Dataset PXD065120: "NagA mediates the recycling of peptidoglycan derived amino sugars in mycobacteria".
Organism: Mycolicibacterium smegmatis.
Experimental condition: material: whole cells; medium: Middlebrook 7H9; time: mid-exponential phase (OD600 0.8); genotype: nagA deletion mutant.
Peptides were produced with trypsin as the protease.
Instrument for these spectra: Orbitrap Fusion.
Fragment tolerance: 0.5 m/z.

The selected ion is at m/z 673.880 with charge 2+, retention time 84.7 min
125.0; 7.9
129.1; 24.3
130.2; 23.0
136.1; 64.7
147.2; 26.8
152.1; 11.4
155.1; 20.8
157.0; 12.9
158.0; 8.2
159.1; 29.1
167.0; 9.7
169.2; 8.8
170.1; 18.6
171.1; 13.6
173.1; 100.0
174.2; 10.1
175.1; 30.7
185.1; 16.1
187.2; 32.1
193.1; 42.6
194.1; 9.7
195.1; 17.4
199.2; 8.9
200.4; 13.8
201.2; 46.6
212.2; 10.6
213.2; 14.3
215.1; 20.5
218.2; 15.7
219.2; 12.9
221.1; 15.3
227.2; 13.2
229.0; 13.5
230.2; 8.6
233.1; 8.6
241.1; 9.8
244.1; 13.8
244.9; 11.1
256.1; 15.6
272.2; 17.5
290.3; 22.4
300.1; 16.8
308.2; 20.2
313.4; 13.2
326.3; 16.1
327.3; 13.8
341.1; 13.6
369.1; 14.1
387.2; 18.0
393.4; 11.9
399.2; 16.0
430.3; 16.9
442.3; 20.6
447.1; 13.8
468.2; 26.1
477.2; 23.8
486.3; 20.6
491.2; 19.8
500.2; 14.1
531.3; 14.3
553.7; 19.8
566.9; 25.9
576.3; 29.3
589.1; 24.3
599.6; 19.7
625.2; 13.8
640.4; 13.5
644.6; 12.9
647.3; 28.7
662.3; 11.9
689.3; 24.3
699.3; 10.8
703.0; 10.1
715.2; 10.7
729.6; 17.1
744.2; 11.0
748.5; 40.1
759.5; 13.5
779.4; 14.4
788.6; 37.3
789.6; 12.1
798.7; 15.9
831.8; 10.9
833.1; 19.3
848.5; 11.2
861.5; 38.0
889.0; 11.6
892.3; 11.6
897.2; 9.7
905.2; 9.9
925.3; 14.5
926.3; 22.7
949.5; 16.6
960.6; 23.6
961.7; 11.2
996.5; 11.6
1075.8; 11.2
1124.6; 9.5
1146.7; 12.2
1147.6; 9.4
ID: SLADVLTGVTTAAK (very strong, 99%)
Theoretical neutral mass: 1345.7453 Da; Bond coverage: 9 of 13
Annotated peaks:
173.1: a2
201.2: b2
748.5: y8
861.5: y9
647.3: y7
147.2: y1
468.2: b5-H2O
960.6: y10
486.3: b5
491.2: y5
387.2: b4
272.2: b3
218.2: y2
1146.7: y12
961.7: y10 isotope
1075.8: y11
1147.6: y12 isotope